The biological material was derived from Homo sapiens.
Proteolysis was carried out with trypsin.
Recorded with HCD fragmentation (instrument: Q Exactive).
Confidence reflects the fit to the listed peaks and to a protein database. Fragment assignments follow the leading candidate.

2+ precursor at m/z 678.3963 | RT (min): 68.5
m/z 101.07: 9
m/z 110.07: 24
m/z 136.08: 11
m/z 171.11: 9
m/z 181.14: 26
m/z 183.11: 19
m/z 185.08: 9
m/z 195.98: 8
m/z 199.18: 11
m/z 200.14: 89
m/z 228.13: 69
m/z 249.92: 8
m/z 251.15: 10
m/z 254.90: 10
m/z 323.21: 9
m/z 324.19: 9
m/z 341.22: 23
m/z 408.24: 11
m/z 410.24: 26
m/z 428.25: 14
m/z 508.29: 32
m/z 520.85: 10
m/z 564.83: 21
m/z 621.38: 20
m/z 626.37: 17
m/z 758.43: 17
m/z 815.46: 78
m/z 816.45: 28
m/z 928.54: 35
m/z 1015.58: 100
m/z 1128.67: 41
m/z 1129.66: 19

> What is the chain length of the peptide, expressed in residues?
The peptide is 12 residues long.

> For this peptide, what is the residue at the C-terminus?
Arginine, R.

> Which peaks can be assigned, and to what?
1015.58 -> y9 | 200.14 -> a2 | 815.46 -> y7 | 228.13 -> b2 | 1128.67 -> y10 | 928.54 -> y8 | 508.29 -> y9++ | 181.14 -> y1 | 410.24 -> b4-H2O | 110.07 -> H immonium | 341.22 -> b3 | 564.83 -> y10++ | 621.38 -> y5 | 758.43 -> y6 | 428.25 -> b4 | 408.24 -> y7++ | 171.11 -> internal-LG | 324.19 -> b3-NH3 | 323.21 -> b3-H2O

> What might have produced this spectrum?
NLLSLGHNNIVR(+6)
Reliability: 99%
Close rivals: none

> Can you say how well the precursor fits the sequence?
We calculate m/z 678.3961, so the error is +0.3 ppm.

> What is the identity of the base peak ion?
The ion at m/z 1015.58 is y9, corresponding to the last 9 residues (SLGHNNIVR), charge 1+.

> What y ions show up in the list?
y1, y5, y6, y7, y8, y9 and y10.